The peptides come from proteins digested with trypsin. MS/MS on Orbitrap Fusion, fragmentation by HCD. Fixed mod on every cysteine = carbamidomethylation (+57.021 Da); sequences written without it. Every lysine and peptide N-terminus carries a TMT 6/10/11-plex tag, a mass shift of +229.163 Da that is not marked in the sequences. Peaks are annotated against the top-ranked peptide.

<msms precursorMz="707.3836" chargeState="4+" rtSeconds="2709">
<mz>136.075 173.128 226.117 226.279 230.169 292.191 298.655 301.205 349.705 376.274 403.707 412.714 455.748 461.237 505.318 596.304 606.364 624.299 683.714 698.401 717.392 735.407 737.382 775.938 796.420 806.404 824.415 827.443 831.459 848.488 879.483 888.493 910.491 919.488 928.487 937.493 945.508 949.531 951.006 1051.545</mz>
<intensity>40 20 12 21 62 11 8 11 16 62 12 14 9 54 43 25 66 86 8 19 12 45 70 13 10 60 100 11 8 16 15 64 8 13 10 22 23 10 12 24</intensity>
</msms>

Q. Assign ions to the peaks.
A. 824.415 [b5], 624.299 [b3], 737.382 [b4], 606.364 [y3], 888.493 [y11²⁺], 376.274 [y1], 230.169 [whole tag], 806.404 [b5-H2O], 461.237 [b2], 735.407 [y4], 505.318 [y2], 136.075 [Y immonium], 596.304 [a3], 1051.545 [b7], 945.508 [y12²⁺], 937.493 [b6], 698.401 [int PQKD], 848.488 [y5], 879.483 [y11-H2O²⁺], 919.488 [b6-H2O], 775.938 [y9²⁺], 717.392 [y4-H2O], 226.117 [int PQ], 827.443 [int PQKDE], 301.205 [b1], 928.487 [int PQKDET], 949.531 [y6], 796.420 [a5], 831.459 [y5-NH3]

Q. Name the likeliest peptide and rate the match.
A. ACYLSINPQKDETLETEK
Confidence: 99%

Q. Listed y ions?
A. y1, y2, y3, y4, y5, y6, y9, y11 and y12.

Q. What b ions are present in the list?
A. b1, b2, b3, b4, b5, b6 and b7.